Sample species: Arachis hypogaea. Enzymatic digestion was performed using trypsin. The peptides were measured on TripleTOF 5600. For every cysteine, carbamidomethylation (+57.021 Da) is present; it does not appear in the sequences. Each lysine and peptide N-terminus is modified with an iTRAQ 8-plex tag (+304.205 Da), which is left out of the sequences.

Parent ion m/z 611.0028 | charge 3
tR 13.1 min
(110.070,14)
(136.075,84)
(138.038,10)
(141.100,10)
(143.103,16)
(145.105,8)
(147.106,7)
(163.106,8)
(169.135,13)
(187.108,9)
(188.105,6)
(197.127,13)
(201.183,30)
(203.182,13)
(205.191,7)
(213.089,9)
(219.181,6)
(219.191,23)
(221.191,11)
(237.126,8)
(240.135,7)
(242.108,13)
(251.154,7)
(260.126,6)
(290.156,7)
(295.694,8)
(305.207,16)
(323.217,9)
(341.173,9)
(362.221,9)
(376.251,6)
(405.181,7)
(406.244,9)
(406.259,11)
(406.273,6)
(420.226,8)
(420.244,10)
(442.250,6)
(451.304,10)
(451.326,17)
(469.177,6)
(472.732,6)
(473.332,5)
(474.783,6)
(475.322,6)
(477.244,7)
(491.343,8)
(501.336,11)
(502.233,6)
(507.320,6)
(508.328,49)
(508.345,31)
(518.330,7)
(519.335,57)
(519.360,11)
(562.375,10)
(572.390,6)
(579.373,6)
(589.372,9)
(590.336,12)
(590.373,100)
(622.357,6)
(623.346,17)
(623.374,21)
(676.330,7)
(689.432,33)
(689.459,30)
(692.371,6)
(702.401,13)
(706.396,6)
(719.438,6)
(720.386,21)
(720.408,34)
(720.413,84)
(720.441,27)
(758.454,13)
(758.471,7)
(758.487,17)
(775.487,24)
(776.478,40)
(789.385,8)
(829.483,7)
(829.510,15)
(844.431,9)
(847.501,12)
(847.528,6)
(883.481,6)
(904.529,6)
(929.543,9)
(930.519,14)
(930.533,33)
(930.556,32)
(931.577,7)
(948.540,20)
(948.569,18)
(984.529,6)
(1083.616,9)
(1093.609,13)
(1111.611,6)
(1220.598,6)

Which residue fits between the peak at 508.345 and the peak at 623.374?
The difference is 115.029, which corresponds to aspartate (D), residue mass 115.027.

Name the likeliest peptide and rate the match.
* TLAVSATYPDGK 99%

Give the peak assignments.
{"590.373": "b3", "136.075": "Y immonium", "720.413": "y4", "519.335": "b2", "776.478": "b5", "930.556": "b7-H2O", "508.345": "y2", "689.459": "b4", "623.374": "y3", "948.569": "b7", "451.326": "y1", "305.207": "cleaved tag", "829.510": "b6-H2O", "1093.609": "b8-H2O", "702.401": "y4-H2O", "501.336": "b2-H2O", "406.259": "b1", "562.375": "a3", "187.108": "int VS", "213.089": "int PD", "491.343": "a2", "758.471": "b5-H2O", "847.528": "b6", "883.481": "y5", "984.529": "y6", "260.126": "int SAT", "1111.611": "b8", "572.390": "b3-H2O", "442.250": "y5++"}